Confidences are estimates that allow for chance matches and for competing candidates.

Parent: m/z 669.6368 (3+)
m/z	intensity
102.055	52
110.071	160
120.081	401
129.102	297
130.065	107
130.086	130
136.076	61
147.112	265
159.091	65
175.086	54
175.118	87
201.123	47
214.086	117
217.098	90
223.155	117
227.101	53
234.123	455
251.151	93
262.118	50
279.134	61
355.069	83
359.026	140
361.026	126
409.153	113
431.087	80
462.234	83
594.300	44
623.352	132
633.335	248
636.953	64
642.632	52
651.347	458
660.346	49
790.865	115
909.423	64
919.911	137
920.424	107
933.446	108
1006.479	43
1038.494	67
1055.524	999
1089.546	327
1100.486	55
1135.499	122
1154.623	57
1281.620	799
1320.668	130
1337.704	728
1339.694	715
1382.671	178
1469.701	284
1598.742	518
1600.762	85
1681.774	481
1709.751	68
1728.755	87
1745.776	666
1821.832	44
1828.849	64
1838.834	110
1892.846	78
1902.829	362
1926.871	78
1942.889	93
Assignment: NFM(ox)ESTPEPRPNEWEK
Conf.: firm
Mods: oxidation on M3
Formula: C87H127N23O30S
Intensity explained: 52%
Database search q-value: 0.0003
Protein: Band 4.1-like protein 2 (EPB41L2, O43491)
Species: Homo sapiens
Observed mass: 2005.889 Da
Stretches of unproven order: P7-E8, P9-E13, W14-E15
Fragment matches: [(102.055, "Imm-E"), (120.081, "Imm-F"), (129.102, "y1-H2O"), (130.086, "y1-NH3"), (147.112, "y1"), (159.091, "Imm-W"), (227.101, "int PE"), (234.123, "a2"), (262.118, "b2"), (409.153, "b3"), (462.234, "y3"), (594.300, "int PRPNE"), (790.865, "y13-H2O++"), (1038.494, "y8-NH3"), (1055.524, "y8"), (1281.620, "y10"), (1382.671, "y11"), (1469.701, "y12"), (1598.742, "y13"), (1681.774, "y14-CH4SO"), (1728.755, "y14-NH3"), (1745.776, "y14"), (1828.849, "y15-CH4SO"), (1892.846, "y15")]

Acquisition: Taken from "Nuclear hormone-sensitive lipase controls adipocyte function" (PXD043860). This sample is of Homo sapiens origin. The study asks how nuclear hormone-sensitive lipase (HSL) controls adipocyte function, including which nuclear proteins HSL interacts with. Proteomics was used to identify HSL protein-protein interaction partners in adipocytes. Digest: trypsin. Acquisition instrument: Q Exactive. Processing: isotope clusters collapsed and converted to charge 1; other peaks left as measured.